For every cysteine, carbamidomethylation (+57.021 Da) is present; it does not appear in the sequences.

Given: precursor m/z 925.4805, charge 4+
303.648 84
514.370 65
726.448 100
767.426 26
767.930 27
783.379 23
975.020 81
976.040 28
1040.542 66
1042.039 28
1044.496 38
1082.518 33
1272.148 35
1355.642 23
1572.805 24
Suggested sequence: FNPGDITEGLIADYLMTSNLPYLYRDPDLIIR
Estimated confidence: 60%
Next best: other (40%)
Marked peaks: 514.370 (y4), 726.448 (y6), 767.426 (y12^2), 975.020 (y16^2), 1040.542 (y17^2), 1044.496 (b10), 767.930 (y12^2 isotope)

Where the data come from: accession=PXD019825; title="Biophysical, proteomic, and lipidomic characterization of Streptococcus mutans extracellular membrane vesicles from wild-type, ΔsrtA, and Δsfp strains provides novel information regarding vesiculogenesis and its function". The analysed material came from Streptococcus mutans serotype C. Recorded for this sample: material: cytoplasmic membrane; medium: Terleckyj defined medium; genotype: srtA deletion. Digested with trypsin. The spectra were recorded on Q Exactive HF.